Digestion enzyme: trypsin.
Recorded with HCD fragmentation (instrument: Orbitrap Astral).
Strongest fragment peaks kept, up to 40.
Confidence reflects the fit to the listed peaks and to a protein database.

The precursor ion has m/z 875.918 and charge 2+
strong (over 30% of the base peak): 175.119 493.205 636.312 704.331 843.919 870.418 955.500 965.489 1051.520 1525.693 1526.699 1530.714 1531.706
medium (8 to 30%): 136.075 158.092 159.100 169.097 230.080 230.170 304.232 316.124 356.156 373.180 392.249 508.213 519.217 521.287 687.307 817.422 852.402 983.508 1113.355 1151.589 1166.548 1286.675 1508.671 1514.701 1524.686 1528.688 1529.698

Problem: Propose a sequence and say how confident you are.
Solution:
1. (+304.21)-SEDFSLPAYM(+15.99)DR, near certain

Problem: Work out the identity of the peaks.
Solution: y1 at 175.12 | b1 at 392.25 | b2 at 521.29 | b3 at 636.31 | b5 at 870.42 | b6 at 983.51 | b8 at 1151.59 | y1-NH3 at 158.09 | y3-CH4SO at 373.18 | y6-CH4SO at 704.33 | y7-CH4SO at 817.42 | y9-CH4SO at 1051.52 | y10-CH4SO at 1166.55 | b5-H2O at 852.40 | b6-H2O at 965.49 | a6 at 955.50 | prec-CH4SO²⁺ at 843.92 | imm(Y) at 136.08

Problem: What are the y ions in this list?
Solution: y1.

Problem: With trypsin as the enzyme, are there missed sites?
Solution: Zero missed sites.

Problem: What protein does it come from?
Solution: Cytochrome c oxidase subunit 4 isoform 1, mitochondrial (COX4I1, P13073), residues 30 to 41.

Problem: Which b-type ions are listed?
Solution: b1, b2, b3, b5, b6 and b8.